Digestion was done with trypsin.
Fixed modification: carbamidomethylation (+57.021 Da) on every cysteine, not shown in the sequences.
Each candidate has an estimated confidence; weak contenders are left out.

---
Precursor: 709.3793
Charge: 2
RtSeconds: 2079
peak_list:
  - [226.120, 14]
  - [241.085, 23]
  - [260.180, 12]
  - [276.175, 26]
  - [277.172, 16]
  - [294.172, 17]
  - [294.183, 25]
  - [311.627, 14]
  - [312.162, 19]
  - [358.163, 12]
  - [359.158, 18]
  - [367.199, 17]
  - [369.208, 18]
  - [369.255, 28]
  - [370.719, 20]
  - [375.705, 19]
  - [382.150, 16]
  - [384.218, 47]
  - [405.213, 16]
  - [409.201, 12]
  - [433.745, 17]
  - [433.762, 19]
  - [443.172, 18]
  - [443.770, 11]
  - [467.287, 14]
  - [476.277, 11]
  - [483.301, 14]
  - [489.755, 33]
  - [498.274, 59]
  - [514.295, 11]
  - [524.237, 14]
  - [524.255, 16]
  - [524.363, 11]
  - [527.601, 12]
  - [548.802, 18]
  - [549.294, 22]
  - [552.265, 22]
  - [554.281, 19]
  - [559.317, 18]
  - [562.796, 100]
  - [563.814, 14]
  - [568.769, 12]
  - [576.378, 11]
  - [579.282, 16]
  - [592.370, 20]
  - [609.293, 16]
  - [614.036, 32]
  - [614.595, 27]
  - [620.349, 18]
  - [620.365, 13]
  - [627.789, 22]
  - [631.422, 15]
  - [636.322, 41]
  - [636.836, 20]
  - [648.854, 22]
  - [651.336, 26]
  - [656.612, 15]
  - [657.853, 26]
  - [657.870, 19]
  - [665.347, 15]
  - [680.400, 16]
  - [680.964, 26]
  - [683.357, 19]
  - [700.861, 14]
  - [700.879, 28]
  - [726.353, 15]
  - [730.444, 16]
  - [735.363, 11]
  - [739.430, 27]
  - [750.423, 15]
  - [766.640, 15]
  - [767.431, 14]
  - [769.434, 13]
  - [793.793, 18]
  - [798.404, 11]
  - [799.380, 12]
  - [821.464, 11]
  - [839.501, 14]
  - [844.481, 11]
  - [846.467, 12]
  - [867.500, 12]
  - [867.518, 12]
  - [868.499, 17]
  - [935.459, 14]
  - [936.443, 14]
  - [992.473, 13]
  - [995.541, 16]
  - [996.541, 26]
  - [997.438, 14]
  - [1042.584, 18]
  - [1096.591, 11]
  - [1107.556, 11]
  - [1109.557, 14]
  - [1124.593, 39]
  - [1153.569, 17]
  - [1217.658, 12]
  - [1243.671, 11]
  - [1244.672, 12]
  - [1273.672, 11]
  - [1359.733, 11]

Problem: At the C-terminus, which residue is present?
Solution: Lysine, symbol K.

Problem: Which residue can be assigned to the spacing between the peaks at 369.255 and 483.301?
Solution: Gap: 114.046 | Match: asparagine (N) | Residue mass: 114.043

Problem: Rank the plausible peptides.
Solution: RLVNHFVEEFK, 0.99

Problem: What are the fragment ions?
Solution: 562.80 [b9^2+]; 498.27 [b8^2+]; 384.22 [b6^2+]; 636.32 [b10^2+]; 1124.59 [b9]; 489.76 [b8-17^2+]; 369.26 [b3]; 739.43 [a6]; 651.34 [y5]; 294.18 [y2]; 552.27 [y4]; 592.37 [a5]; 375.71 [b6-17^2+]; 554.28 [b9-17^2+]; 433.75 [b7^2+]; 405.21 [y3-18]; 995.54 [b8]; 935.46 [y7]; 767.43 [b6]; 700.86 [p-17^2+]; 483.30 [b4]; 620.37 [b5]; 358.16 [int. VEE]; 1096.59 [a9]; 798.40 [y6]; 1107.56 [b9-17]

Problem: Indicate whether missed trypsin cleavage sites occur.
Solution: Number missed: 1, directly after R1.

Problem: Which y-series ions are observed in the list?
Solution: y2, y4, y5, y6 and y7.